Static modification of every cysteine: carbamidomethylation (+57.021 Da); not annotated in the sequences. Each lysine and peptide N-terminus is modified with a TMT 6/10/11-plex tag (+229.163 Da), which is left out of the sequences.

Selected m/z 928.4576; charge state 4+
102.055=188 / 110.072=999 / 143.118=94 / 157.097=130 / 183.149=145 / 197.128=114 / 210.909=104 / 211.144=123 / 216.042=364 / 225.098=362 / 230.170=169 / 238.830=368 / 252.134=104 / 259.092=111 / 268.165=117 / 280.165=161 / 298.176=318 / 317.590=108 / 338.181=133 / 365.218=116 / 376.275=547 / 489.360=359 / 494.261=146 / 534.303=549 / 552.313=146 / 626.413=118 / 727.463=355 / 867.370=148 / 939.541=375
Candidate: unidentified
Neutral mass: 3709.801 Da

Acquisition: The material is from Homo sapiens. Sample details: material: epithelial cells; health: HER2-positive breast cancer; extract: phosphotyrosine immunoprecipitation and IMAC phosphopeptide enrichment. The proteins were cleaved with trypsin. Tandem mass spectra were obtained on Q Exactive by means of HCD fragmentation.